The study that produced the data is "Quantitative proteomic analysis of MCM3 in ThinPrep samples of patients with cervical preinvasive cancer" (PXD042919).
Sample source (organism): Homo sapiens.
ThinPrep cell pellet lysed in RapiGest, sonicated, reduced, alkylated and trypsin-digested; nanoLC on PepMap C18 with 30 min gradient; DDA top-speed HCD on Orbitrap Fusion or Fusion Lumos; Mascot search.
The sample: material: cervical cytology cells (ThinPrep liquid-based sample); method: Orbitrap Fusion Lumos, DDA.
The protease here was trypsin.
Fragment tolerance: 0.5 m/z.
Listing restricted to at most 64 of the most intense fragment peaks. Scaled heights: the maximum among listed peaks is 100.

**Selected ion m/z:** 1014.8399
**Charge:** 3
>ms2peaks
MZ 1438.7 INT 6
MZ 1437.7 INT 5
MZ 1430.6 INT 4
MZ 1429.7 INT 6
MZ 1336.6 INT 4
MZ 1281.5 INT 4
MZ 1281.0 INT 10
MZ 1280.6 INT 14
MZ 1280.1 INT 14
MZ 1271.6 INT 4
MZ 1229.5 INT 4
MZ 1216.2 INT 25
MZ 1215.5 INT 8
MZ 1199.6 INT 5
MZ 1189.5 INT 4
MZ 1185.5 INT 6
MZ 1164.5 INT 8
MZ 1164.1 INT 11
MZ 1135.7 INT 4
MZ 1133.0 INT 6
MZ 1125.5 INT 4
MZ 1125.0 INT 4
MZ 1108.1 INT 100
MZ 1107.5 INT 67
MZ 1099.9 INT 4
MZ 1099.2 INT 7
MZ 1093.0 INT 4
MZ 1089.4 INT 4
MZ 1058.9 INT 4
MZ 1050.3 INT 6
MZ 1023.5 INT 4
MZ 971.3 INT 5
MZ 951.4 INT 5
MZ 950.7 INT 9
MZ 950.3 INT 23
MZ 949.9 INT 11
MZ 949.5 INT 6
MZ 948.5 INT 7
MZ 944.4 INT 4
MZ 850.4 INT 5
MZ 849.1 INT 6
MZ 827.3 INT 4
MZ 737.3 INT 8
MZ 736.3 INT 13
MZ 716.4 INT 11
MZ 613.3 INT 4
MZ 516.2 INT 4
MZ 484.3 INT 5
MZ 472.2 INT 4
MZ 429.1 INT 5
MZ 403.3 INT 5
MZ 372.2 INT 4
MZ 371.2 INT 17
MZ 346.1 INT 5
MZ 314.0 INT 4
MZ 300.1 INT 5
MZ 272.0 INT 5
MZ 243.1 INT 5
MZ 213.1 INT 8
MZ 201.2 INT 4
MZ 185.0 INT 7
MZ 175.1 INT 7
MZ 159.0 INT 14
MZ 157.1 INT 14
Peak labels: 175.1: y1 +R, 950.3: y18^2+, 1107.5: y21^2+ +PSM, 1164.1: y22^2+ +L, 1215.5: y23^2+ +C, 1280.6: y24^2+ +E, 1336.6: y25^2+ +I, 1429.7: y26^2+ +W, 185.0: b2 +AI, 371.2: b3 +W, 484.3: b4 +I, 613.3: b5 +E, 716.4: b6 +C, 1093.0: b21^2+, 1199.6: b23^2+ +RG, 157.1: a2 or y1-H2O, 159.0: W immonium, 372.2: b3 isotope
Assignment: AIWIECLPSMPSPAGSQELSSRGEEIVR (highly likely, 90%)
Modified residues: none
Chemical formula: C131H212N36O43S2
Precursor error: +0.9 ppm
Intensity explained: 37%
Neutral mass: 3041.498 Da
Stretches of unproven order: A1-I2, P8-M10, P11-S21, R22-G23, E24-V27